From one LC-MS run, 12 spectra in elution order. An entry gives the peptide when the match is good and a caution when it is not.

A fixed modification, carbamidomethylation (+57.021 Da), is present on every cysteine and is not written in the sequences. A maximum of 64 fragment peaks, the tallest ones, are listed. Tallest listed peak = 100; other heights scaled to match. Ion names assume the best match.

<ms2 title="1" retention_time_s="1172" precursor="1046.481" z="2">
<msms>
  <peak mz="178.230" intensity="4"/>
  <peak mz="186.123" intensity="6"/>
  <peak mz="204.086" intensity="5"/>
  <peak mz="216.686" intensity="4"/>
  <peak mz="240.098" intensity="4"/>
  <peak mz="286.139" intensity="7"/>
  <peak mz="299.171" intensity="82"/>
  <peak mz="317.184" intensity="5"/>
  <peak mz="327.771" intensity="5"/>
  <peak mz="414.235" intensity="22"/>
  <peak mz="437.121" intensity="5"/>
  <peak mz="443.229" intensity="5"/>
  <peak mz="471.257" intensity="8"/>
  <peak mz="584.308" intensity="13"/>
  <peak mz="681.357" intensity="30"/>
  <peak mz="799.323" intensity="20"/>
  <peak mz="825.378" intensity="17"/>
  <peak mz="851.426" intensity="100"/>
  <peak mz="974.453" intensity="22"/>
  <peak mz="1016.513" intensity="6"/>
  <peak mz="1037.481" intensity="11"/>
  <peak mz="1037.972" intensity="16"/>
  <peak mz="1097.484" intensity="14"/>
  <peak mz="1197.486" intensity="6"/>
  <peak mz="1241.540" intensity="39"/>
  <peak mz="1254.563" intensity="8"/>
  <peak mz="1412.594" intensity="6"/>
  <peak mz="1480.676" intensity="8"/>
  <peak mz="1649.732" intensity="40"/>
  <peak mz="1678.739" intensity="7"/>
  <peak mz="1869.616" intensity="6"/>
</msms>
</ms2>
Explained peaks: 317.184 (y3 +P[Oxidation]GK); 414.235 (y4 +P); 471.257 (y5 +G); 584.308 (y6 +P[Oxidation]); 681.357 (y7 +P); 851.426 (y9 +P[Oxidation]G); 1254.563 (y14); 1649.732 (y18); 825.378 (y18^2); 974.453 (y21^2 +P[Oxidation]GK); 443.229 (b5); 1241.540 (b14); 1678.739 (b19); 186.123 (y2-H2O); 299.171 (y3-H2O); 240.098 (b3-H2O); 1037.481 (precursor-H2O^2); 1037.972 (precursor-NH3^2)
Sequence: GSP[Oxidation]GKP[Oxidation]GPQGSSGDP[Oxidation]GPP[Oxidation]GPP[Oxidation]GK
Match confidence: outside chance
Measured neutral mass: 2090.947 Da

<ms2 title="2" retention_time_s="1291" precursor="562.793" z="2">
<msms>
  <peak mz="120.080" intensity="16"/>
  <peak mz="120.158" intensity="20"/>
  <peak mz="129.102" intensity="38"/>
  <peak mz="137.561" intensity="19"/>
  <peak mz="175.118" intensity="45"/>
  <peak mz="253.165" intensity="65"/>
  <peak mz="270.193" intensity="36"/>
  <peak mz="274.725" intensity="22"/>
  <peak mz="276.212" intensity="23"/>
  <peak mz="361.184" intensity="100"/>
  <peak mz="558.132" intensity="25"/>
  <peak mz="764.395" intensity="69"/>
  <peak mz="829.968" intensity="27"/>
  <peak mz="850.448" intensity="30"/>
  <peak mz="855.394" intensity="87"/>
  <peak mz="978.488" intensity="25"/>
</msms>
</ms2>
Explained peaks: 175.118 (y1 +R); 361.184 (y3 +GE); 855.394 (y8); 270.193 (b2 +IR); 764.395 (b7); 253.165 (b2-NH3)
Sequence: IRPQPGDGER
Match confidence: favoured
Measured neutral mass: 1123.571 Da

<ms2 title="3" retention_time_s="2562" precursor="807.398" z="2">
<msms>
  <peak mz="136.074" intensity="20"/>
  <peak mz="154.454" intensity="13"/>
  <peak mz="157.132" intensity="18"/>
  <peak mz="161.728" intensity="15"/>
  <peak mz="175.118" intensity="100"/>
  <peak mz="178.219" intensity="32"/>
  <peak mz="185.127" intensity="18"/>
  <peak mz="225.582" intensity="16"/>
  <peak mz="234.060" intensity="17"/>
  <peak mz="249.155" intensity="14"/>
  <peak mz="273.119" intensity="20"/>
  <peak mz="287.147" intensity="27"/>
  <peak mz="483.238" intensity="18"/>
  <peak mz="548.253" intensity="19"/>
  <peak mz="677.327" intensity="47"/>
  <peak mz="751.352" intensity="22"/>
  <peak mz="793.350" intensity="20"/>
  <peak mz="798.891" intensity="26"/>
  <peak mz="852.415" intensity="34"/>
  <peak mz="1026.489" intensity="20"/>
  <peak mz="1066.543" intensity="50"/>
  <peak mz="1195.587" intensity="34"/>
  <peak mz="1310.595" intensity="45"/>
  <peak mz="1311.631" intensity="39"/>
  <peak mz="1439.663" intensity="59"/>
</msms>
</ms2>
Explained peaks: 175.118 (y1 +R); 852.415 (y7); 1066.543 (y9 +TL); 1195.587 (y10 +E); 1026.489 (b8); 1439.663 (b12); 273.119 (y2-NH3); 287.147 (b2-NH3); 136.074 (imm(Y))
Sequence: FRDETLTYAQVDR
Match confidence: probable
Theoretical neutral mass: 1612.7845 Da
Matched intensity: 49%
Measured neutral mass: 1612.781 Da
Peptide ends: one end was not made by the enzyme
Residues the ladder does not order: F1-D3, T5-L6, T7-Y8, A9-D12

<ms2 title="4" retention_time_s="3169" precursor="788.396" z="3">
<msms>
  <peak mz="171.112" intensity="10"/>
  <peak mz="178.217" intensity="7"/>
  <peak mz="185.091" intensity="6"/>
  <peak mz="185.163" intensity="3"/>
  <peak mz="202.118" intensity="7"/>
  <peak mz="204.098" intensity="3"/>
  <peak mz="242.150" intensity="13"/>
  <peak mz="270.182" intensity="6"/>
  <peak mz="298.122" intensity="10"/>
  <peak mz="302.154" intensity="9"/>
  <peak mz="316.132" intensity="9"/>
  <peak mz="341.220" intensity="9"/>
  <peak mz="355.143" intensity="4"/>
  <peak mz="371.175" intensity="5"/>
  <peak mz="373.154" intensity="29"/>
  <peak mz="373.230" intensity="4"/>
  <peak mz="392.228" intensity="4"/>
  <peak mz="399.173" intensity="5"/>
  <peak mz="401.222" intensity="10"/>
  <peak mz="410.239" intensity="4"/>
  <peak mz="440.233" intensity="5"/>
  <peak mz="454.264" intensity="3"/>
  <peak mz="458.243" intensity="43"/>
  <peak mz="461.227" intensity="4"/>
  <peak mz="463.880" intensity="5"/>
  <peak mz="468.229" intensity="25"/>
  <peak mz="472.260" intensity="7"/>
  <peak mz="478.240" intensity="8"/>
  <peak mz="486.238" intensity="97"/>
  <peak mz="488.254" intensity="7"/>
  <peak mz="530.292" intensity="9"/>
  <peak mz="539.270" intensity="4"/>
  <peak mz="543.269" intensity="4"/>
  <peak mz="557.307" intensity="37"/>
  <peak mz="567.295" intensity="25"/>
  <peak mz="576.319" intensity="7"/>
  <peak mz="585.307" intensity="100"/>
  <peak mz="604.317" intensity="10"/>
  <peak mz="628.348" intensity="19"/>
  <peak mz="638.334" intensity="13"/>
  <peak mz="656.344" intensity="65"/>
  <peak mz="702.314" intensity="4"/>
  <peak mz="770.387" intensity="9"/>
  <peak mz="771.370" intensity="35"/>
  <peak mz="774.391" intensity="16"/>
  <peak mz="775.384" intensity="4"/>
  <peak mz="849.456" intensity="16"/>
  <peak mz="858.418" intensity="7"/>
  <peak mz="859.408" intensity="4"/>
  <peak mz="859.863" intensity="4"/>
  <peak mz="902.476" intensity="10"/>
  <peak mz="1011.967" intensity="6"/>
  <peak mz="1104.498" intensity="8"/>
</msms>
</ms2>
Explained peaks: 774.391 (y6); 902.476 (y7 +K); 171.112 (b2 +GL); 242.150 (b3 +A); 341.220 (b4 +V); 543.269 (b6 +SD); 410.239 (b5-H2O)
Sequence: GLAVSDNGPCLGYRKPNQPYR as its M+1 isotope
Match confidence: favoured
Measured neutral mass: 2362.166 Da (M+1 peak)

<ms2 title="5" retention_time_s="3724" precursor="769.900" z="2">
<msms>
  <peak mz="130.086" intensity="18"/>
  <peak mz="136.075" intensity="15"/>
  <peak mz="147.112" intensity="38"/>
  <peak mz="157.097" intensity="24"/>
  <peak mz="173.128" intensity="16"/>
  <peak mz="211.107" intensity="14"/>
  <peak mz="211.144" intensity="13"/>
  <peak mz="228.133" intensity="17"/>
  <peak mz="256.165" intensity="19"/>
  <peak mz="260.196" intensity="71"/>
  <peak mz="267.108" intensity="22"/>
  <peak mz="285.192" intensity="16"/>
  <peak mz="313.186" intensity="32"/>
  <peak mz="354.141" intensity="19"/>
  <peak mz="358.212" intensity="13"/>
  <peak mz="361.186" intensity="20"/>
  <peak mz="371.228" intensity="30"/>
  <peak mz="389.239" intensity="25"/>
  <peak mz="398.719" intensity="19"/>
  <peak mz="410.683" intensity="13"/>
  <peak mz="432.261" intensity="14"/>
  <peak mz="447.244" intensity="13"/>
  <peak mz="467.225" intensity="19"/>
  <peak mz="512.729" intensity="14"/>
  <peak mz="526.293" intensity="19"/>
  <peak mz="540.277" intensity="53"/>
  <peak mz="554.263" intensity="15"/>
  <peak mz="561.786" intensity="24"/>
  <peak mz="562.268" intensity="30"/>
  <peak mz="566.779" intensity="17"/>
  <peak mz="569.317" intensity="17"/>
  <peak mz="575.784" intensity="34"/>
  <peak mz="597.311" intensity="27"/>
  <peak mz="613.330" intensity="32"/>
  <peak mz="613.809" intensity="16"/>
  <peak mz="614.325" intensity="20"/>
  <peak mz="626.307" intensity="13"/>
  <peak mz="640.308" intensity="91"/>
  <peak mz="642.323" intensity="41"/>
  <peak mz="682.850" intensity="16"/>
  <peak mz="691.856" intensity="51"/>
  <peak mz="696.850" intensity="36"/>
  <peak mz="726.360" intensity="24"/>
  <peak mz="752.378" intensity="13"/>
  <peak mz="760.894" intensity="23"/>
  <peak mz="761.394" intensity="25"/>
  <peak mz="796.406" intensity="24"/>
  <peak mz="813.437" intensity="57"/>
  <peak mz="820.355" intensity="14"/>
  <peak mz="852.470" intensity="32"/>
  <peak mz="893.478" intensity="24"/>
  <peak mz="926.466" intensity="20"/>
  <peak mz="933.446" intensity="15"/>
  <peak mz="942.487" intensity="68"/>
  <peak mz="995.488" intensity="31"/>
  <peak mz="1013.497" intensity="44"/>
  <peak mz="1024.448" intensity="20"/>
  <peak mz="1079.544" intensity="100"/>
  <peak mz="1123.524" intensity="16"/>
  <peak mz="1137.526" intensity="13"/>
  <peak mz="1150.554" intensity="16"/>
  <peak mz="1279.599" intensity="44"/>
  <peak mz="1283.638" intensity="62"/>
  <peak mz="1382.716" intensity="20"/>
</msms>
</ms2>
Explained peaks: 147.112 (y1 +K); 260.196 (y2 +L); 389.239 (y3 +E); 526.293 (y4 +H); 613.330 (y5 +S); 813.437 (y7 +SL); 942.487 (y8 +E); 1079.544 (y9 +H); 540.277 (y9^2); 613.809 (y10^2 +F); 1283.638 (y11 +G); 642.323 (y11^2); 1382.716 (y12 +V); 691.856 (y12^2); 157.097 (b2 +GV); 256.165 (b3 +V); 313.186 (b4 +G); 597.311 (b6 +FH); 726.360 (b7 +E); 926.466 (b9 +SL); 1013.497 (b10 +S); 1150.554 (b11 +H); 575.784 (b11^2); 1279.599 (b12 +E); 640.308 (b12^2); 696.850 (b13^2 +L); 130.086 (y1-NH3); 371.228 (y3-H2O); 796.406 (y7-NH3); 398.719 (y7-NH3^2); 682.850 (y12-H2O^2); 995.488 (b10-H2O); 566.779 (b11-H2O^2); 285.192 (a4); 569.317 (a6); 760.894 (precursor-H2O^2); 761.394 (precursor-NH3^2); 267.108 (HE internal); 354.141 (HES internal); 467.225 (HESL internal)
Sequence: GVVGFHESLSHELK
Match confidence: secure
Theoretical neutral mass: 1537.7889 Da
Matched intensity: 77%
Measured neutral mass: 1537.785 Da
Peptide ends: one end was not made by the enzyme
Residues the ladder does not order: G1-V2, S8-L9

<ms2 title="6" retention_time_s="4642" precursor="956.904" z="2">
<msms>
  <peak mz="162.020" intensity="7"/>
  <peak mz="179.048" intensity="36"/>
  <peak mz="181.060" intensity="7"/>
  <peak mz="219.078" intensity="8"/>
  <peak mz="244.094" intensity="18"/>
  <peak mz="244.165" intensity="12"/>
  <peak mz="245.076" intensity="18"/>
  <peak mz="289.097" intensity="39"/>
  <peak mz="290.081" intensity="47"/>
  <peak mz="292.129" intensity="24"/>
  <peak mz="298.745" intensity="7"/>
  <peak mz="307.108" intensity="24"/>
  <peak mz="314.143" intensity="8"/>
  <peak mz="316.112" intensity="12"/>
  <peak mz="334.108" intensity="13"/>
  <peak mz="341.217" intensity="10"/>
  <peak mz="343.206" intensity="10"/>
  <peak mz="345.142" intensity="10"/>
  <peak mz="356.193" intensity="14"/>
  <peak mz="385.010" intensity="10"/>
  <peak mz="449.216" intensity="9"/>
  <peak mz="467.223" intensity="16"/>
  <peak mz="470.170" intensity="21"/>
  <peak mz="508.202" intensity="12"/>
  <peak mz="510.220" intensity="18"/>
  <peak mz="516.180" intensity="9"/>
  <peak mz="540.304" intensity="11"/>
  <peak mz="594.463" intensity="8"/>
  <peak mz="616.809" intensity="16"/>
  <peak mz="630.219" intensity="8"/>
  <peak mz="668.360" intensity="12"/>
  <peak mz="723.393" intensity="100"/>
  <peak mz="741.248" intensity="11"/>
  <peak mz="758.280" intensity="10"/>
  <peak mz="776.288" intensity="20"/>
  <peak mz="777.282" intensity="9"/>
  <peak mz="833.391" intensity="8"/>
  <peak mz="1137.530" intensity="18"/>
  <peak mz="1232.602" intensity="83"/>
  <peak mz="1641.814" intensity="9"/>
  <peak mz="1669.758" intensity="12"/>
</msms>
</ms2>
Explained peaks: 179.048 (y1 +C); 307.108 (y2 +Q); 470.170 (y3 +Y); 1137.530 (y9); 219.078 (b2 +SM); 334.108 (b3 +D); 776.288 (b7); 289.097 (y2-H2O); 290.081 (y2-NH3); 516.180 (b5-H2O); 630.219 (b6-H2O); 758.280 (b7-H2O); 316.112 (DEA internal); 345.142 (TDQ internal); 508.202 (TDQY internal); 540.304 (PLLTD internal); 668.360 (PLLTDQ internal)
Sequence: SMDEANQPLLTDQYQC
Match confidence: probable
Theoretical neutral mass: 1911.7979 Da
Matched intensity: 41%
Measured neutral mass: 1911.793 Da
Peptide ends: one end was not made by the enzyme
Residues the ladder does not order: S1-M2, E4-Q7, P8-Q13

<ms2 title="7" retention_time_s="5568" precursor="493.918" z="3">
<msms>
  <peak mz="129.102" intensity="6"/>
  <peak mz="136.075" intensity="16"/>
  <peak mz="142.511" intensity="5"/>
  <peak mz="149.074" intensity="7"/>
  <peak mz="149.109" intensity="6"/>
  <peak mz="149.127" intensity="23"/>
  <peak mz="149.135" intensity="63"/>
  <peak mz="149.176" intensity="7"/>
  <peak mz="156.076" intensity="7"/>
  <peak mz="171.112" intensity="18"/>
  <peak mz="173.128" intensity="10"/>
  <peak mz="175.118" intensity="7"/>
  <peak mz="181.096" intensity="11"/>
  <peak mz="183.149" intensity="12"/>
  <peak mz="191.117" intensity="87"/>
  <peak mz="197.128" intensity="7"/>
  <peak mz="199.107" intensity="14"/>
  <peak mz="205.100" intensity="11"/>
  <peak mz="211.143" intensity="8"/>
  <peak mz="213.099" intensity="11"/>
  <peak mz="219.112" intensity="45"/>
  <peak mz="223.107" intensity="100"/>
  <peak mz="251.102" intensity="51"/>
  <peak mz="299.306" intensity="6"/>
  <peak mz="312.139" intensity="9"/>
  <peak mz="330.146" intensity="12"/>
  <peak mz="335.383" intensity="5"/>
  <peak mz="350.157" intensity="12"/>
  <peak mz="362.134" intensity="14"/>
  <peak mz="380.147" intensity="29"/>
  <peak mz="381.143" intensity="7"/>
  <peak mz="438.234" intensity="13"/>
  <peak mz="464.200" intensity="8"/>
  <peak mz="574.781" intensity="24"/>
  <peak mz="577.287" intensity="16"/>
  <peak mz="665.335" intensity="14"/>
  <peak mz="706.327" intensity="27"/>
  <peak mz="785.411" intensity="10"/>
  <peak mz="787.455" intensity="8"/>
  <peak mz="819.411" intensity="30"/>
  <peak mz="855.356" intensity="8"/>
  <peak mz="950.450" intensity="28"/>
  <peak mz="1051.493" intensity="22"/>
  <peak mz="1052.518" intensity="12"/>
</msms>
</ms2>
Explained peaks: 156.076 (y1 +H); 213.099 (y2 +G); 350.157 (y3 +H); 464.200 (y4 +N); 577.287 (y5 +I); 706.327 (y6 +E); 819.411 (y7 +L); 950.450 (y8 +M); 1051.493 (y9 +T); 574.781 (y10^2 +P); 219.112 (b2 +AF); 191.117 (a2); 312.139 (PTM-H2O internal); 330.146 (PTM internal)
Sequence: AFLPTMLEINHGH
Match confidence: secure
Theoretical neutral mass: 1478.7340 Da
Matched intensity: 40%
Measured neutral mass: 1478.732 Da
Peptide ends: one end was not made by the enzyme
Residues the ladder does not order: A1-F2

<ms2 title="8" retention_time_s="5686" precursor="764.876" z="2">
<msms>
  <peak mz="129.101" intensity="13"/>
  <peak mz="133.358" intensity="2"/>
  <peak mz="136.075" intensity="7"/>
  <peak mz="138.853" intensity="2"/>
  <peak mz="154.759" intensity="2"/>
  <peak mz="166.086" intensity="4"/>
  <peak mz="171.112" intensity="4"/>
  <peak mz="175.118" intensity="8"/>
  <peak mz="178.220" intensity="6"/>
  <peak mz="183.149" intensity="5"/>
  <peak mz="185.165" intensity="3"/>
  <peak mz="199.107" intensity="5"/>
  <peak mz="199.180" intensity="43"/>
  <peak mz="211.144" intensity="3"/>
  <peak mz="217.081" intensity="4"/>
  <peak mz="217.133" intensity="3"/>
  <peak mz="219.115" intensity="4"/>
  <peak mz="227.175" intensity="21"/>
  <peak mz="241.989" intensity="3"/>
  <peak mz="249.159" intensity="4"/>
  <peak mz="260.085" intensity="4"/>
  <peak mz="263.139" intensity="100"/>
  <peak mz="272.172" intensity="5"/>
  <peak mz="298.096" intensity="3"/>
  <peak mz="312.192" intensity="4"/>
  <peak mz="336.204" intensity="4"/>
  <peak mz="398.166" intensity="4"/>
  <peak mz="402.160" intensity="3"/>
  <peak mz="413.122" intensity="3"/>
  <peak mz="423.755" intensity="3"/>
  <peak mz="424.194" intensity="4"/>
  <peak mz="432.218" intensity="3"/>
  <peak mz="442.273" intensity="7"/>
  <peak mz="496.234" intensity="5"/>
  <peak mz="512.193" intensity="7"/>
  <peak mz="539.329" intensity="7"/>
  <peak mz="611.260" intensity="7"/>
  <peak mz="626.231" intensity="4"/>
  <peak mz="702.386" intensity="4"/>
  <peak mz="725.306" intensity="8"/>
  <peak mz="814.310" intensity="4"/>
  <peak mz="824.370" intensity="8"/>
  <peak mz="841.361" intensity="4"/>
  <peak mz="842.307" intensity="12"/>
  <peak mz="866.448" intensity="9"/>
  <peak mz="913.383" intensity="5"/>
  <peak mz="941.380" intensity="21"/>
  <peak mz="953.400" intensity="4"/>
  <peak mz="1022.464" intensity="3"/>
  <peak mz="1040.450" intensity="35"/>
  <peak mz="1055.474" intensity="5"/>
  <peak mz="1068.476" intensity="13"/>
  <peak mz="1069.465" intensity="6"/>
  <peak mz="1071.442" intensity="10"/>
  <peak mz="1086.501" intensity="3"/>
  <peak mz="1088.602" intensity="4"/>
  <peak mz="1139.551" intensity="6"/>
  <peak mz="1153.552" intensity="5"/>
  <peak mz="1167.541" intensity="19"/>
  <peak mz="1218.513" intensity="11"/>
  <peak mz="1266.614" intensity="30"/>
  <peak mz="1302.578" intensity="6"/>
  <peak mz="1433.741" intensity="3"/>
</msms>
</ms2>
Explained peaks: 166.086 (y1 +F); 263.139 (y2 +P); 1086.501 (y9); 1302.578 (y11 +SE); 227.175 (b2 +IL); 1068.476 (b9); 1167.541 (b10 +V); 1266.614 (b11 +V); 1069.465 (y9-NH3); 199.180 (a2); 1139.551 (a10); 217.081 (SE internal); 298.096 (CH internal); 336.204 (HVV internal); 413.122 (DCH internal); 496.234 (CHVV internal); 512.193 (VDCH internal)
Sequence: ILSENVDCHVVPF
Match confidence: secure
Theoretical neutral mass: 1527.7392 Da
Matched intensity: 49%
Measured neutral mass: 1527.737 Da
Peptide ends: one end was not made by the enzyme
Residues the ladder does not order: S3-E4, N5-H9

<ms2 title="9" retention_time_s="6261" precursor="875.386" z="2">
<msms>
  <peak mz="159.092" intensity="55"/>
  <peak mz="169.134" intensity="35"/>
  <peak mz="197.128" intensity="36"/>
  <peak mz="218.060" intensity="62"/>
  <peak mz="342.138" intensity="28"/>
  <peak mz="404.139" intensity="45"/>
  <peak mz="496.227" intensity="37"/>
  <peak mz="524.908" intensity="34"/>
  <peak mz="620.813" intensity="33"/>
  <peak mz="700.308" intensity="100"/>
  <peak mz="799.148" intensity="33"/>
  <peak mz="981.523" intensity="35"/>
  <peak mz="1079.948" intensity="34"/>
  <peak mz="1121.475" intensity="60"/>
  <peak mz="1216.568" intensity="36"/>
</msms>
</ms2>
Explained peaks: 342.138 (y3 +EGH); 700.308 (y6 +PNF); 218.060 (b2 +GC); 404.139 (b3 +W); 159.092 (imm(W))
Sequence: GCWILYEQPNFEGH
Match confidence: favoured
Measured neutral mass: 1748.757 Da

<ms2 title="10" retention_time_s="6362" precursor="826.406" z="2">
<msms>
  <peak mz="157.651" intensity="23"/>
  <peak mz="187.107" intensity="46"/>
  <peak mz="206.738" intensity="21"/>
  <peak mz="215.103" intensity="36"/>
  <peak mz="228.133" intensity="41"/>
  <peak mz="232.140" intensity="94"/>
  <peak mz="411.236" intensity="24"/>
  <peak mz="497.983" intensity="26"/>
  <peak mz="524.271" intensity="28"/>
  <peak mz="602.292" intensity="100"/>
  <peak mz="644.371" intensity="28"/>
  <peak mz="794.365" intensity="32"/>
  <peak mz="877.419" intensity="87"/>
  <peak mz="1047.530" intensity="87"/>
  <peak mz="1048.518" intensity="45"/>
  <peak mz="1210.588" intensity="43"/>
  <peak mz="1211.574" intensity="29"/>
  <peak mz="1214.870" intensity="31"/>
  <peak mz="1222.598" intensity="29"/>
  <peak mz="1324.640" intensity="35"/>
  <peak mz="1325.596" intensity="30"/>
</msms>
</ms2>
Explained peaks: 232.140 (y2 +GR); 602.292 (y6); 877.419 (y8 +FQ); 1047.530 (y10 +GL); 524.271 (y10^2); 1210.588 (y11 +Y); 1324.640 (y12 +N); 215.103 (b2 +DV); 187.107 (a2); 228.133 (LN internal)
Sequence: DVLNYGLFQPASN[Deamidated]GR
Match confidence: secure
Theoretical neutral mass: 1650.8002 Da
Matched intensity: 65%
Measured neutral mass: 1650.797 Da
Residues the ladder does not order: D1-V2, G6-L7, F8-Q9, P10-N13, G14-R15

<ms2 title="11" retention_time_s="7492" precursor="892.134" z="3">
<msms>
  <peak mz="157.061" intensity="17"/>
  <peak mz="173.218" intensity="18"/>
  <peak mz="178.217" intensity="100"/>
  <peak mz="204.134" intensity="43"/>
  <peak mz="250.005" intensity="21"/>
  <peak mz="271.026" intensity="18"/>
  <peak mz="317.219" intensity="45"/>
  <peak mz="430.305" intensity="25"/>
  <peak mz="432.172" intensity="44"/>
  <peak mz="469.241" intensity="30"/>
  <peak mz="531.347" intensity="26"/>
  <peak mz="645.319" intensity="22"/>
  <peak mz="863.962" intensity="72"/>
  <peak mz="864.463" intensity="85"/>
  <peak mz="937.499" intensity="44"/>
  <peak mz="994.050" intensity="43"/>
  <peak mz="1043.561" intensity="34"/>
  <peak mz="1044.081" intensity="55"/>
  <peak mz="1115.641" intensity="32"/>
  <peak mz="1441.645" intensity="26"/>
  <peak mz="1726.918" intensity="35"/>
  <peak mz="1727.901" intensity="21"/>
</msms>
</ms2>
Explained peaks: 204.134 (y2 +GK); 317.219 (y3 +I); 430.305 (y4 +I); 531.347 (y5 +T); 1115.641 (y10); 1726.918 (y16); 863.962 (y16^2); 937.499 (y17^2 +F); 994.050 (y18^2 +I); 1043.561 (y19^2 +V); 432.172 (b5); 864.463 (y16^2 isotope)
Sequence: DSTGARVIFPAAEDKDQDLITIIGK as its M+1 isotope
Match confidence: favoured
Not ruled out: DSTGARVIFPAAEDKDQ[Deamidated]DLITIIGK [outside chance]
Deamidation and a 13C precursor both add about 1 Da.
Measured neutral mass: 2673.380 Da (M+1 peak)

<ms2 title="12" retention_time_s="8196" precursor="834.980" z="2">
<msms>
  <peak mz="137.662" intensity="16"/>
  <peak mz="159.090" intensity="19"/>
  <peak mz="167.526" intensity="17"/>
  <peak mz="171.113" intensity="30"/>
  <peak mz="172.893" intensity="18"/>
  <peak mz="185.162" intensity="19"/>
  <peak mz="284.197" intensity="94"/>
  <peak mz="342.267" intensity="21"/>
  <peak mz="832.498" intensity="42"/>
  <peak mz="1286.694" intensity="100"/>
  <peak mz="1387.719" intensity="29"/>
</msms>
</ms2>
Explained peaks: 832.498 (y8); 1286.694 (y12); 171.113 (b2 +VA); 284.197 (b3 +L)
Sequence: VALVPEDIPAGSIIFK
Match confidence: probable
Theoretical neutral mass: 1667.9498 Da
Matched intensity: 66%
Measured neutral mass: 1667.945 Da
Peptide ends: one end was not made by the enzyme
Residues the ladder does not order: V1-A2, P5-I8, P9-K16

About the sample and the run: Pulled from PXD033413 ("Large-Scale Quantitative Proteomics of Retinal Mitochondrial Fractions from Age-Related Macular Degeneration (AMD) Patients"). The material is from Homo sapiens. Recorded for this sample: material: retinal pigment epithelium, organelle-enriched fraction; clinical group: no AMD (Minnesota Grading System stage 1). The peptides result from digestion with trypsin. The instrument was Orbitrap Fusion Lumos.